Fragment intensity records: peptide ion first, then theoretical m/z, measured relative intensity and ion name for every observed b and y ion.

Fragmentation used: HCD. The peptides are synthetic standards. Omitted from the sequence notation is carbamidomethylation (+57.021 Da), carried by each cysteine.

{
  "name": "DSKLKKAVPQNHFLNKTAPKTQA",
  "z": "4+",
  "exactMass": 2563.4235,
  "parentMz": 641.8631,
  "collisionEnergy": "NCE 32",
  "peaks": {"203.07": [4, "b2"], "218.11": [9, "y2"], "272.66": [11, "y5^2"], "319.16": [16, "y3"], "331.16": [11, "b3"], "350.72": [8, "b6^2"], "386.24": [10, "b7^2"], "435.77": [52, "b8^2"], "444.25": [22, "b4"], "447.26": [5, "y4"], "484.30": [5, "b9^2"], "498.61": [11, "b13^3"], "536.31": [5, "y10^2"], "544.31": [100, "y5"], "565.64": [27, "y15^3"], "572.34": [12, "b5"], "574.32": [7, "b15^3"], "605.35": [11, "b11^2"], "615.35": [48, "y6"], "617.02": [9, "b16^3"], "650.70": [17, "b17^3"], "665.04": [7, "y18^3"], "673.88": [25, "b12^2"], "674.38": [26, "b18^3"], "678.38": [11, "y12^2"], "700.44": [7, "b6"], "716.39": [37, "y7"], "735.40": [9, "y13^2"], "747.41": [22, "b13^2"], "749.43": [10, "b20^3"], "771.47": [12, "b7"], "783.11": [8, "b21^3"], "803.96": [17, "b14^2"], "844.49": [8, "y8"], "847.95": [53, "y15^2"], "860.98": [16, "b15^2"], "870.54": [38, "b8"], "925.03": [7, "b16^2"], "958.53": [9, "y9"], "1011.07": [5, "b18^2"]}
}

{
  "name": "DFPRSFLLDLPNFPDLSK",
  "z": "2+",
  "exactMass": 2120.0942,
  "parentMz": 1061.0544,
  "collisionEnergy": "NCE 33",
  "peaks": {"147.11": [21, "y1"], "234.14": [29, "y2"], "263.10": [3, "b2"], "347.23": [27, "y3"], "360.16": [6, "b3"], "462.26": [7, "y4"], "516.26": [5, "b4"], "546.28": [4, "b9^2"], "559.31": [60, "y5"], "706.38": [12, "y6"], "750.36": [4, "b6"], "781.90": [3, "b13^2"], "820.42": [5, "y7"], "863.44": [7, "b7"], "917.47": [21, "y8"], "930.01": [2, "y16^2"], "976.53": [39, "b8"], "1003.54": [8, "y17^2"], "1030.56": [10, "y9"], "1091.55": [100, "b9"], "1145.58": [4, "y10"], "1204.64": [44, "b10"], "1301.69": [5, "b11"], "1415.73": [19, "b12"], "1562.80": [10, "b13"], "1659.85": [3, "b14"], "1774.88": [7, "b15"]}
}

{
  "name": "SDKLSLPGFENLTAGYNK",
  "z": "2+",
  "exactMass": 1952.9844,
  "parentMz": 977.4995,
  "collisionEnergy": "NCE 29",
  "peaks": {"147.11": [2, "y1"], "261.16": [5, "y2"], "331.16": [9, "b3"], "424.22": [2, "y3"], "444.25": [18, "b4"], "481.24": [7, "y4"], "531.28": [17, "b5"], "552.28": [7, "y5"], "644.36": [30, "b6"], "653.33": [7, "y6"], "655.82": [2, "y12^2"], "766.41": [3, "y7"], "876.47": [5, "y16^2"], "880.45": [5, "y8"], "945.50": [5, "b9"], "1009.49": [4, "y9"], "1156.56": [2, "y10"], "1213.58": [6, "y11"], "1301.67": [2, "b12"], "1310.64": [100, "y12"], "1423.72": [7, "y13"], "1510.75": [15, "y14"], "1623.84": [4, "y15"]}
}

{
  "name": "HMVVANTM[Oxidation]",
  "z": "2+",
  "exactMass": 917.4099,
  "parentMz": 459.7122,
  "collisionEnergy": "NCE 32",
  "peaks": {"166.05": [100, "y1"], "267.10": [45, "y2"], "269.11": [75, "b2"], "368.18": [55, "b3"], "467.24": [38, "b4"], "538.28": [35, "b5"], "652.32": [22, "b6"], "753.37": [7, "b7"]}
}

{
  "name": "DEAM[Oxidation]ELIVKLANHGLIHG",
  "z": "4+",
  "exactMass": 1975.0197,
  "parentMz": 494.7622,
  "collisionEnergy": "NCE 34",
  "peaks": {"213.10": [91, "y2"], "245.08": [100, "b2"], "311.18": [3, "y9^3"], "316.11": [11, "b3"], "317.18": [20, "y6^2"], "326.18": [71, "y3"], "353.87": [7, "y10^3"], "386.90": [7, "y11^3"], "409.72": [15, "y8^2"], "424.59": [12, "y12^3"], "439.27": [25, "y4"], "462.29": [27, "y13^3"], "466.26": [36, "y9^2"], "494.25": [15, "b13^3"], "496.29": [39, "y5"], "505.30": [15, "y14^3"], "530.31": [61, "y10^2"], "554.31": [32, "y15^3"], "577.99": [29, "y16^3"], "579.84": [75, "y11^2"], "633.35": [16, "y6"], "636.38": [65, "y12^2"], "692.92": [41, "y13^2"], "757.45": [55, "y14^2"], "818.43": [25, "y8"], "931.51": [20, "y9"]}
}

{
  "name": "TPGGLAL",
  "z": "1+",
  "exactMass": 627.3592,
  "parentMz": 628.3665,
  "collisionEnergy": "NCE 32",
  "peaks": {"132.10": [2, "y1"], "199.11": [32, "b2"], "203.14": [21, "y2"], "256.13": [18, "b3"], "313.15": [88, "b4"], "316.22": [3, "y3"], "373.24": [3, "y4"], "426.23": [100, "b5"], "430.27": [3, "y5"], "497.27": [60, "b6"], "527.32": [75, "y6"]}
}

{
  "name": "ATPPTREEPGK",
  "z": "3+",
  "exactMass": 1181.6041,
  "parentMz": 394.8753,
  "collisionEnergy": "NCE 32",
  "peaks": {"147.11": [14, "y1"], "173.09": [32, "b2"], "204.13": [8, "y2"], "301.19": [35, "y3"], "408.71": [3, "y7^2"], "430.23": [1, "y4"], "441.72": [14, "b8^2"], "457.24": [100, "y8^2"], "505.77": [70, "y9^2"], "715.37": [2, "y6"], "816.42": [9, "y7"], "882.43": [4, "b8"], "913.47": [58, "y8"]}
}

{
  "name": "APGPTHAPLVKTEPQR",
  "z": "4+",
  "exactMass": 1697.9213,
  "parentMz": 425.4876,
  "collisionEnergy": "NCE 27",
  "peaks": {"169.10": [21, "b2"], "175.12": [14, "y1"], "200.62": [6, "y3^2"], "226.12": [6, "b3"], "281.14": [41, "b6^2"], "303.18": [3, "y2"], "316.66": [6, "b7^2"], "356.55": [39, "y9^3"], "357.21": [7, "b11^3"], "365.19": [3, "b8^2"], "379.71": [3, "y6^2"], "380.22": [4, "y10^3"], "400.23": [36, "y3"], "425.91": [20, "y11^3"], "429.25": [7, "y7^2"], "466.26": [11, "b14^3"], "485.79": [6, "y8^2"], "491.94": [21, "y13^3"], "510.95": [100, "y14^3"], "529.27": [7, "y4"], "534.31": [100, "y9^2"], "535.31": [17, "b11^2"], "543.30": [81, "y15^3"], "561.28": [19, "b6"], "569.83": [21, "y10^2"], "630.32": [40, "y5"], "638.36": [14, "y11^2"], "688.89": [6, "y12^2"], "758.42": [17, "y6"], "765.92": [6, "y14^2"], "857.48": [7, "y7"], "1067.62": [3, "y9"]}
}

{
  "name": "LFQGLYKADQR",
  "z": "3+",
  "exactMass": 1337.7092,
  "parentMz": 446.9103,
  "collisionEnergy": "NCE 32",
  "peaks": {"175.12": [6, "y1"], "261.16": [5, "b2"], "303.18": [100, "y2"], "309.17": [6, "y5^2"], "390.70": [9, "y6^2"], "418.20": [6, "y3"], "446.24": [3, "b4"], "447.25": [5, "y7^2"], "475.76": [16, "y8^2"], "489.24": [33, "y4"], "539.79": [10, "y9^2"], "613.32": [17, "y10^2"], "617.34": [28, "y5"], "780.40": [28, "y6"], "893.48": [7, "y7"], "950.51": [27, "y8"]}
}

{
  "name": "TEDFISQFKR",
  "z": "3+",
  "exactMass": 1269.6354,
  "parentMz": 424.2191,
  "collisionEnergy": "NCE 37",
  "peaks": {"175.12": [50, "y1"], "231.10": [10, "b2"], "303.21": [10, "y2"], "333.19": [13, "y5^2"], "346.12": [9, "b3"], "389.73": [3, "y6^2"], "450.28": [22, "y3"], "578.34": [14, "y4"], "665.37": [100, "y5"], "778.46": [28, "y6"], "925.53": [4, "y7"]}
}

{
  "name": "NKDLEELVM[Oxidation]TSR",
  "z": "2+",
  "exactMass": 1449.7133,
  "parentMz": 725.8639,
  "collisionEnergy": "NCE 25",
  "peaks": {"175.12": [9, "y1"], "243.15": [52, "b2"], "262.15": [9, "y2"], "358.17": [52, "b3"], "363.20": [17, "y3"], "471.26": [35, "b4"], "510.23": [35, "y4"], "600.30": [35, "b5"], "609.30": [39, "y5"], "668.84": [43, "y11^2"], "722.39": [39, "y6"], "729.34": [17, "b6"], "842.43": [17, "b7"], "851.43": [57, "y7"], "941.49": [17, "b8"], "980.47": [57, "y8"], "1088.53": [4, "b9"], "1093.56": [43, "y9"], "1208.58": [100, "y10"]}
}